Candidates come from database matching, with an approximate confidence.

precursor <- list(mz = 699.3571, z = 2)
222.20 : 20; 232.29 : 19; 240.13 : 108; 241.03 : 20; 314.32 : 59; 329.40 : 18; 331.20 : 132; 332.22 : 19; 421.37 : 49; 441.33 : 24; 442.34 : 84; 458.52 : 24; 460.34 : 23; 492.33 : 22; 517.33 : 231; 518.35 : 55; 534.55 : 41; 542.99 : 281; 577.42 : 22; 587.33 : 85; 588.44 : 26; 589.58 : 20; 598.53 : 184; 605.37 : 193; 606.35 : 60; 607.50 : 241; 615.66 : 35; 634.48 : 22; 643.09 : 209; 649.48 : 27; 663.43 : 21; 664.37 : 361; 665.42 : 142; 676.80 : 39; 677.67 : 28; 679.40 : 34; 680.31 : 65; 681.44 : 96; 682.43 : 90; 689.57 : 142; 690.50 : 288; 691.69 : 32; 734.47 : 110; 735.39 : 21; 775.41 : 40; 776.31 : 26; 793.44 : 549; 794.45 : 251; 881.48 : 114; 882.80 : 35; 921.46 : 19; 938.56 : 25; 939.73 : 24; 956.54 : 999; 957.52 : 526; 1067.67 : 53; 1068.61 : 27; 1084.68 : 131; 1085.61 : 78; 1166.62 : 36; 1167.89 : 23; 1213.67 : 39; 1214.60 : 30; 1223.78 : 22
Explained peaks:
232.29: y2+
331.20: y3+
460.34: y4+
517.33: y5+
664.37: y6+
793.44: y7+
956.54: y8+
1084.68: y9+
542.99: y9++
1213.67: y10+
607.50: y10++
643.09: y11++
442.34: b4+
605.37: b5+
734.47: b6+
881.48: b7+
1166.62: b10+
1223.78: b11+
775.41: y7-H2O+
598.53: y10-H2O++
587.33: b5-H2O+
921.46: b8-NH3+
577.42: a5+
690.50: precursor-H2O++
518.35: y5+ M+1
606.35: b5+ M+1
665.42: y6+ M+1
735.39: b6+ M+1
794.45: y7+ M+1
957.52: y8+ M+1
1085.61: y9+ M+1
1214.60: y10+ M+1
Putative peptide: LAEKYEFGEVGR
Reliability: 0.99
Modified residues: none; Precursor mass error: +0.7 ppm; Cleavages seen: 11 of 11; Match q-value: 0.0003; Protein match: Valine--tRNA ligase (valS, A0A7V9Z428); Location: 625-636

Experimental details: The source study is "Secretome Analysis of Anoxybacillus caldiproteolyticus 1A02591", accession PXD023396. Source organism: Thermaerobacillus caldiproteolyticus. Sample details: strain: 1A02591; material: culture supernatant (secretome); medium: casein medium (0.3% casein, 0.2% yeast extract, artificial seawater, pH 7.5); time: 12 h growth at 55°C; extract: TCA/acetone precipitated proteins, trypsin digest; genome: JAEILW000000000. Peptides were produced with trypsin as the protease. Fragmentation by CID; spectra measured on LTQ Orbitrap Elite. MS2 resolution: low (0.5 m/z tolerance).